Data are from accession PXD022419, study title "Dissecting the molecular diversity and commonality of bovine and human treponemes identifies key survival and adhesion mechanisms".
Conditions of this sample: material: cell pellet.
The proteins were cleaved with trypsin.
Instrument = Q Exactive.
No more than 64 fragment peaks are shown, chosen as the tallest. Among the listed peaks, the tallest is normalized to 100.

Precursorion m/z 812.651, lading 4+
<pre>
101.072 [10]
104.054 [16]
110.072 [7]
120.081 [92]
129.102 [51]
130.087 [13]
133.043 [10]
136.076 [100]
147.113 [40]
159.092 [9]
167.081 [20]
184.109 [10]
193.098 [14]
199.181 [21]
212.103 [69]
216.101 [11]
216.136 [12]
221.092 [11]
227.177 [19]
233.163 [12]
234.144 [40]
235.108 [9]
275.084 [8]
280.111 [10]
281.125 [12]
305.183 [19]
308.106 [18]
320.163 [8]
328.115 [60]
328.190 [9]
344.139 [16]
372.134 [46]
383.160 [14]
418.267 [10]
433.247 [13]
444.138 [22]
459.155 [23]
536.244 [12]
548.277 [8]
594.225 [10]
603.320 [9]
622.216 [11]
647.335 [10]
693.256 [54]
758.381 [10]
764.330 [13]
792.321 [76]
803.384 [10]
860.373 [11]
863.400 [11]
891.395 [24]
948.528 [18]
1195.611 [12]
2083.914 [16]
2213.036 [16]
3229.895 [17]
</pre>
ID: VPDDMYAVVPNC(cam)FLLGYVDMTSKDVIASK (highly likely, 90%)
Chemical formula: C145H227N33O45S3 | Intensity explained: 63% | Bond coverage: 8 of 28 | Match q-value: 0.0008 | From protein: Dipeptidase (HMPREF9195_00559, A0AA87NTU3) | Position in protein: 197-225 | Precursor neutral mass: 3246.575 Da
Annotated peaks:
m/z 104.054: imm(M)
m/z 120.081: imm(F)
m/z 129.102: y1-H2O
m/z 130.087: y1-NH3
m/z 133.043: imm(C(cam))
m/z 136.076: imm(Y)
m/z 147.113: y1
m/z 216.136: y2-H2O
m/z 234.144: y2
m/z 305.183: y3
m/z 320.163: int. GYV
m/z 328.115: int. PDD
m/z 372.134: int. PNC(cam)
m/z 418.267: y4
m/z 433.247: int. YAVV
m/z 459.155: int. PDDM
m/z 622.216: int. PDDMY
m/z 647.335: y12 2+
m/z 693.256: int. PDDMYA
m/z 764.330: a7
m/z 792.321: b7
m/z 863.400: a8
m/z 891.395: b8
m/z 948.528: y9